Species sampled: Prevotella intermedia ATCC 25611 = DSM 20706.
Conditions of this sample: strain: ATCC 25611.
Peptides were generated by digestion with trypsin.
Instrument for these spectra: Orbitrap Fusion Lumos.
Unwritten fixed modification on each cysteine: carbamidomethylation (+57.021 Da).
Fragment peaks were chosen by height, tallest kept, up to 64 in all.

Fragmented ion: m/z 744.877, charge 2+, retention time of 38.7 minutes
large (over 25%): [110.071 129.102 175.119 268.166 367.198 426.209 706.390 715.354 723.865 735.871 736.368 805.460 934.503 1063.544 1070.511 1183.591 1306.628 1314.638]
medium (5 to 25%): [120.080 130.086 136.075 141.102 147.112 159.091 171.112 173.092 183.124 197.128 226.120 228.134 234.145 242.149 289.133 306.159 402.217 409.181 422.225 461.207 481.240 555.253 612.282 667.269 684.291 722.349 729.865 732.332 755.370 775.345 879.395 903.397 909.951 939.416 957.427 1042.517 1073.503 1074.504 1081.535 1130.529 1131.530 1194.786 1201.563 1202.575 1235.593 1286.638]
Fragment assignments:
175.12 y1 +R
306.16 y2 +M
706.39 y6
805.46 y7 +V
934.50 y8 +E
1063.54 y9 +E
1235.59 y11 +GD
1306.63 y12 +A
183.12 b1 +[+26.0157]-R
426.21 b4 +AGD
555.25 b5 +E
684.29 b6 +E
957.43 b9 +VSS
1070.51 b10 +I
1183.59 b11 +L
1314.64 b12 +M
289.13 y2-NH3
402.22 y3-NH3
409.18 b4-NH3
667.27 b6-NH3
939.42 b9-H2O
1042.52 a10
1286.64 a12
735.87 precursor-H2O++
736.37 precursor-NH3++
Candidate sequences:
#1 [+26.0157]-RAGDEEVSSILMR - 90%
Modifications: an acetaldehyde adduct on the N-terminus | Calculated monoisotopic mass: 1487.7402 Da | Share of listed intensity explained: 53% | Cleavages seen: 10 of 12 | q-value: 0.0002 | Precursor neutral mass: 1487.739 Da | Residues the ladder does not order: G3-D4